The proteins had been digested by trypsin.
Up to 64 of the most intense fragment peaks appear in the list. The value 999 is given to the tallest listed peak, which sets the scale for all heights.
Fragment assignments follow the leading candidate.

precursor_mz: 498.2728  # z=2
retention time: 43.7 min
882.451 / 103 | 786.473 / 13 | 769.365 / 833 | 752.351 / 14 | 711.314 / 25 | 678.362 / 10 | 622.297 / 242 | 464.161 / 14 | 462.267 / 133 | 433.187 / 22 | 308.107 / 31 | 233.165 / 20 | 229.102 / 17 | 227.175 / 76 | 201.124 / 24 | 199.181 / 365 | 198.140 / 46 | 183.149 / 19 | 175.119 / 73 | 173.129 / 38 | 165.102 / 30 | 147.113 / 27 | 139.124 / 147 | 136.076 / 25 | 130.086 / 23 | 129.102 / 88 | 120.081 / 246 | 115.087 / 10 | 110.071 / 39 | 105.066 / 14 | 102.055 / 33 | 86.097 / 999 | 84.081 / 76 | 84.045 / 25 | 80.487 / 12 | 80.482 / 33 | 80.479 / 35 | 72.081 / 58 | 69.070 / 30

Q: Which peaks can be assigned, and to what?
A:
175.119 → y1 +R
462.267 → y4 +SSI
622.297 → y5 +C[Carbamidomethyl]
769.365 → y6 +F
882.451 → y7 +I
227.175 → b2 +II
199.181 → a2
173.129 → int SI-CO
201.124 → int SI
308.107 → int FC[Carbamidomethyl]
86.097 → immonium L/I
120.081 → immonium F

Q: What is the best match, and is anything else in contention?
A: IIFC[Carbamidomethyl]SSIR [very high, 99%]